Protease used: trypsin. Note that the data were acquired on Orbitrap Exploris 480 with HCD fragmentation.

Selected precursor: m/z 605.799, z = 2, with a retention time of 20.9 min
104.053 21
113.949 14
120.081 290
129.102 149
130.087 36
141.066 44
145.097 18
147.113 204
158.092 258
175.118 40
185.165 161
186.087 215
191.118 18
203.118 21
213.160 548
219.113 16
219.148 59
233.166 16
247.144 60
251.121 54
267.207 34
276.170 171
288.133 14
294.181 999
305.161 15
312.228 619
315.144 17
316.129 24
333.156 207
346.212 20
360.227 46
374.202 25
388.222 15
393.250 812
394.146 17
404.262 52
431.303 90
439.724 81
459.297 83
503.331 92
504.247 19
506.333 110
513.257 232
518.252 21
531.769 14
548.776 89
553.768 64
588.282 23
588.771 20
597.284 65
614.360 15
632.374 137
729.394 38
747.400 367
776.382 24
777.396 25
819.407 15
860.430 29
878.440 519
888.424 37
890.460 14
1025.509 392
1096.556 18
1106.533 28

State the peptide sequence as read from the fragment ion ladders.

Precursor: m/z 605.799; charge: 2+; neutral mass: 1209.583 Da.

The y ions, taken from the C-terminus, build up from water plus a proton (19.018):
y1 175.118: +156.100 = R
y2 276.170: +101.052 = T
y3 404.262: +128.092 = K
y4 503.331: +99.069 = V
y5 632.374: +129.043 = E
y6 747.400: +115.026 = D
y7 878.440: +131.040 = M
y8 1025.509: +147.069 = F
Last y ion to whole peptide (MH+): 185.08 = possibly A + N, or G + Q (order not shown)

Start at 1.007 (a proton) and follow the b series from the N-terminus:
b2 186.087: +185.080 = possibly A + N, or G + Q (order not shown)
b3 333.156: +147.069 = F

Combined: <gap 185.080>FMDEVKTR. These steps give only the mass of each gap.

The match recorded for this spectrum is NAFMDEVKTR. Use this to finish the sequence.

- NA: calculated 185.080, observed 185.080
Whole peptide: calculated 1209.581 Da, measured 1209.583.

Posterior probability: 99%
Explained peaks:
175.118: y1
276.170: y2
404.262: y3
503.331: y4
632.374: y5
747.400: y6
374.202: y6 2+
878.440: y7
439.724: y7 2+
1025.509: y8
513.257: y8 2+
548.776: y9 2+
186.087: b2
333.156: b3
614.360: y5-H2O
729.394: y6-H2O
860.430: y7-H2O
315.144: b3-H2O
316.129: b3-NH3
158.092: a2
305.161: a3
597.284: prec-NH3 2+
191.118: int AF-CO
219.113: int AF
394.146: int FMD
104.053: Imm-M
120.081: Imm-F